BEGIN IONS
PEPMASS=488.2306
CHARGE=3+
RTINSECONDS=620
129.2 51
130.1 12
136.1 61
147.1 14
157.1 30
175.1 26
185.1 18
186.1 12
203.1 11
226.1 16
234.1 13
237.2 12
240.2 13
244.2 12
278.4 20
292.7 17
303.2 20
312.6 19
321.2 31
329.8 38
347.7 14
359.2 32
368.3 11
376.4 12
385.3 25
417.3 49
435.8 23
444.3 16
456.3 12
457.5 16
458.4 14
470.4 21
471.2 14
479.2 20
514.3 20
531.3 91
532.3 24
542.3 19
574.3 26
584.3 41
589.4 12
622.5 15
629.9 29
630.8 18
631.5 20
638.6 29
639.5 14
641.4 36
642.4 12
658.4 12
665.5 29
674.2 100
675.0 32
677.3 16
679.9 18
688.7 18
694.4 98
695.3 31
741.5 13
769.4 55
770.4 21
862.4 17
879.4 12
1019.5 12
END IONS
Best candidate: SDRPQGQYNNQR
Assignment confidence: very high
Formula: C58H91N23O22
Calculated monoisotopic mass: 1461.6709 Da
Intensity explained: 52%
Bond coverage: 11 of 11
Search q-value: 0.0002
Species: Ruminiclostridium cellulolyticum
Order not shown by the fragments: none
Peak labels:
| m/z | ion |
|---|---|
| 694.4 | y5+ |
| 531.3 | y4+ |
| 136.1 | imm Y |
| 769.4 | b7+ |
| 417.3 | y3+ |
| 584.3 | b5+ |
| 641.4 | b6+ |
| 359.2 | b3+ |
| 695.3 | y5+ isotope |
| 321.2 | b6++ |
| 157.1 | y1-H2O+ |
| 175.1 | y1+ |
| 385.3 | b7++ |
| 532.3 | y4+ isotope |
| 770.4 | b7+ isotope |
| 514.3 | y4-NH3+ |
| 303.2 | y2+ |
| 688.7 | y11++ |
| 185.1 | b2-H2O+ |
| 292.7 | b5++ |
| 862.4 | y7-NH3+ |
| 677.3 | y5-NH3+ |
| 347.7 | y5++ |
| 642.4 | b6+ isotope |
| 456.3 | b4+ |
| 879.4 | y7+ |
| 203.1 | b2+ |

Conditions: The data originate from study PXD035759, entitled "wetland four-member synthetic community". The sample: organism: Ruminiclostridium cellulolyticum + Desulfovibrio vulgaris + Methanospirillum hungatei + Methanosaeta concilii; strain: H10 + Hildenborough + JF-1 + GP6; material: cells (quad-culture cell pellet); medium: modified VM medium with 10 g/L cellulose. Proteolysis: trypsin. Measured on LTQ Orbitrap Elite (HCD). Fragment m/z values are accurate only to about 0.5.